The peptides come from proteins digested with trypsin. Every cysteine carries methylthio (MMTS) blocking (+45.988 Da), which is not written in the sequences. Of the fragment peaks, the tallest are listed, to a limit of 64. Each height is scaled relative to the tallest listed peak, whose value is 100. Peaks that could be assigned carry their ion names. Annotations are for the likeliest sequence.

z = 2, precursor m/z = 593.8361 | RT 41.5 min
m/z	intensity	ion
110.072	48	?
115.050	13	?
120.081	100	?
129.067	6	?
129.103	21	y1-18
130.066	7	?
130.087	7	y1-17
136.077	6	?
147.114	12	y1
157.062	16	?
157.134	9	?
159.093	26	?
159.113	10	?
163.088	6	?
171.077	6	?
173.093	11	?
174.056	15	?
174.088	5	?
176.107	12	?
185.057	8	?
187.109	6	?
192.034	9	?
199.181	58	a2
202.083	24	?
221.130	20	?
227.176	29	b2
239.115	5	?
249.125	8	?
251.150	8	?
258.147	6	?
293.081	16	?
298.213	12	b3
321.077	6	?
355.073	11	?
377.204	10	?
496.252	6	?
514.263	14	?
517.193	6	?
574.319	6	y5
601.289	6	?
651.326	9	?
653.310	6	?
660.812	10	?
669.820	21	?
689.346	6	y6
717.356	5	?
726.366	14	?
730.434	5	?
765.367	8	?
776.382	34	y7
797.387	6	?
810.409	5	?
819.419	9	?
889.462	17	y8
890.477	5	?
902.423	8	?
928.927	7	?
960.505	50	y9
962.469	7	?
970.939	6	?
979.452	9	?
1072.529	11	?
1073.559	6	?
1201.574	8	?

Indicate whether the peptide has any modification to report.
No, none to report.

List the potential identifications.
1. LIAISDANELK: 99%

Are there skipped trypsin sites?
Zero missed sites.